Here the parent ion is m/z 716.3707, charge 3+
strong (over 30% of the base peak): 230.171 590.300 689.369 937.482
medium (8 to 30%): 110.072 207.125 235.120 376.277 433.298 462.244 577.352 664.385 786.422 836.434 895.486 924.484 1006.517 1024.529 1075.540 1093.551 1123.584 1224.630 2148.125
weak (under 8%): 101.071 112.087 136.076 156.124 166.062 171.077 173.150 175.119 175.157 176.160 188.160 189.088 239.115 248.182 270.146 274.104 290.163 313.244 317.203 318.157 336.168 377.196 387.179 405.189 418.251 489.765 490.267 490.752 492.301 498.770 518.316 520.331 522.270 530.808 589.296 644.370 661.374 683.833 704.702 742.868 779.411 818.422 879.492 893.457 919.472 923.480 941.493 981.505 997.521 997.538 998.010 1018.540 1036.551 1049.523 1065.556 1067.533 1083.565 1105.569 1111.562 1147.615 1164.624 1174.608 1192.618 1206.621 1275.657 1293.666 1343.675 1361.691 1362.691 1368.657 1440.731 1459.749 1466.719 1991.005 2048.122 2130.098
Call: (tmt)-STGDVPHTSVTGDSGSGK(tmt), high, 99%
Chemical formula: C83[13C]8H149N23[15N]2O34 | Monoisotopic mass: 2146.0908 Da | Matched intensity: 79% | Backbone bonds with an ion: 16 of 17 | From protein: Ubiquitin carboxyl-terminal hydrolase 8 (USP8, P40818) | Residues: 584-601 | Organism: Homo sapiens | Residues the ladder does not order: G3-D4
Fragment annotation: 110.072 (immonium H), 171.077 (internal TS-H2O), 189.088 (internal TS), 207.125 (internal PH-CO), 230.171 (cleaved tag), 235.120 (internal PH), 239.115 (internal HT), 274.104 (internal TGD), 317.203 (b1), 318.157 (internal PHT-H2O), 336.168 (internal PHT), 376.277 (y1), 418.251 (b2), 433.298 (y2), 462.244 (b7++), 520.331 (y3), 522.270 (internal PHTSV), 577.352 (y4), 590.300 (b4), 661.374 (a5), 664.385 (y5), 689.369 (b5), 779.411 (y6), 786.422 (b6), 818.422 (y7-H2O), 836.434 (y7), 895.486 (a7), 919.472 (y8-H2O), 923.480 (b7), 937.482 (y8), 1006.517 (b8-H2O), 1018.540 (y9-H2O), 1024.529 (b8), 1036.551 (y9), 1083.565 (a9), 1093.551 (b9-H2O), 1105.569 (y10-H2O), 1111.562 (b9), 1123.584 (y10), 1192.618 (b10-H2O), 1206.621 (y11-H2O), 1224.630 (y11), 1293.666 (b11-H2O), 1343.675 (y12-H2O), 1361.691 (y12), 1362.691 (y12 iso1), 1440.731 (y13-H2O)

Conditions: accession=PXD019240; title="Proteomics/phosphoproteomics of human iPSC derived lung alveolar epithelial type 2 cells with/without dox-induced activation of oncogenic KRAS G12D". Sample source (organism): Homo sapiens. Sample details: strain: iPSC line with NKX2-1 GFP and SFTPC tdTomato reporters; material: iPSC-derived alveolar epithelial type 2 cells; genotype: doxycycline-inducible KRAS G12D in AAVS1; extract: whole proteome; tmt mix: doxycycline vs vehicle. Proteins were subjected to digestion with trypsin. Acquired on Q Exactive HF-X. Charge deconvolution was applied to those fragments whose charge was readable.